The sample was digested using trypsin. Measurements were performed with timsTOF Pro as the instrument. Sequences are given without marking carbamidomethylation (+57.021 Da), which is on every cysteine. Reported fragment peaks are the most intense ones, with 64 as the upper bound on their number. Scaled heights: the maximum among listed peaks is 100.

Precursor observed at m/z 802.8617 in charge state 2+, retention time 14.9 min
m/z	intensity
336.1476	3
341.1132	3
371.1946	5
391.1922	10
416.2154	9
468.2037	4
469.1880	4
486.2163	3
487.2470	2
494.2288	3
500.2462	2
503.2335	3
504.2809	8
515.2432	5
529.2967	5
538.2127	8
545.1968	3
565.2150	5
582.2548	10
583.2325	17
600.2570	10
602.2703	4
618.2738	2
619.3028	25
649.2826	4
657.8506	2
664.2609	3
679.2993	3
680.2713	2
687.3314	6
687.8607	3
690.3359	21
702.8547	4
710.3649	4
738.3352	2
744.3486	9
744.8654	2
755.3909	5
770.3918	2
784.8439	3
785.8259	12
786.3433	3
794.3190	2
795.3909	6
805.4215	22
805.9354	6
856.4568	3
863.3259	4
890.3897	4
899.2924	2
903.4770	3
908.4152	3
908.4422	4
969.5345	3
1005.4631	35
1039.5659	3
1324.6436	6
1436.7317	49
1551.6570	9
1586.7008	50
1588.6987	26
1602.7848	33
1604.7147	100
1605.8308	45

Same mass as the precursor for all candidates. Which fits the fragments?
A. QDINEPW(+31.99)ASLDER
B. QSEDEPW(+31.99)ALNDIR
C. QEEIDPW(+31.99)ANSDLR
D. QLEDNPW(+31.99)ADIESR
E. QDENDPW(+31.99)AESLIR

D. Ion types: b and y; matched: 6 for A, 0 for B, 0 for C, 10 for D and 0 for E.

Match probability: 90%
Fragment ions:
ion	m/z
b3	371.1946
y3	391.1922
b4-18	468.2037
b4-17	469.1880
b4	486.2163
y4-17	487.2470
y8-18^2	494.2288
y8^2	503.2335
y4	504.2809
DNPW(+31.99) internal	545.1968
b5-18	582.2548
b5-17	583.2325
b5	600.2570
y5-17	602.2703
y5	619.3028
b6-18	679.2993
y6	690.3359
y7-18	890.3897
y7	908.4152
y8	1005.4631
precursor	1604.7147